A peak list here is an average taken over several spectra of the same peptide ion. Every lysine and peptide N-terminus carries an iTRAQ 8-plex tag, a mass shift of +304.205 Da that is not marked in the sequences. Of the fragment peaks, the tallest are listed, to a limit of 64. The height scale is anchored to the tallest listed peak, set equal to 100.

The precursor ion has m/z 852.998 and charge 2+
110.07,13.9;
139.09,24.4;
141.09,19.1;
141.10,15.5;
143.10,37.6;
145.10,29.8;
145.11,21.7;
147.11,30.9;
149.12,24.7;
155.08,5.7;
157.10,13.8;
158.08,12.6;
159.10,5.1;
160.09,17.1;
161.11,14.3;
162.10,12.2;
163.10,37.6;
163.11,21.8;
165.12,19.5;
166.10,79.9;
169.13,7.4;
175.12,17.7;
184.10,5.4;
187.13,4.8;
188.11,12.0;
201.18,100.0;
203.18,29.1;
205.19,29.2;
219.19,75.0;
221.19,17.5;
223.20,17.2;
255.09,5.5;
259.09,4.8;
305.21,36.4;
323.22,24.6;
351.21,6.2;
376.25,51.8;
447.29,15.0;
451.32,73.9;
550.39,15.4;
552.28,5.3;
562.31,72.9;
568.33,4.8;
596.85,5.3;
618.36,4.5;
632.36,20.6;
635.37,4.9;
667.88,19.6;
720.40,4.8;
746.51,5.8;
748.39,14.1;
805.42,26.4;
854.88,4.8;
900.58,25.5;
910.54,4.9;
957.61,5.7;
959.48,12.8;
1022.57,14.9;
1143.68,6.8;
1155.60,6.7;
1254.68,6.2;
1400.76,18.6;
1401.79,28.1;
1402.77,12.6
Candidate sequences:
* AADWGPGPVVK (confidence 99%)
Monoisotopic mass: 1703.9820 Da | Intensity explained: 29% | Backbone bonds with an ion: 8 of 10 | From protein: Thiamine-binding periplasmic protein (thiB, P31550) | Location: 31-41 | Taxon: Escherichia coli | Residues whose order the peaks leave open: P6-G7, P8-V9
Ion assignments: tag ion at 305.21, PGPV internal at 351.21, b(1) at 376.25, b(2) at 447.29, y(1) at 451.32, y(2) at 550.39, b(3) at 562.31, a(4) at 720.40, y(4) at 746.51, b(4) at 748.39, b(5) at 805.42, y(6) at 900.58, y(7) at 957.61, b(7) at 959.48, y(8) at 1143.68, b(9) at 1155.60, b(10) at 1254.68

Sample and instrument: Biological source: Escherichia coli. Peptide fragmentation: HCD.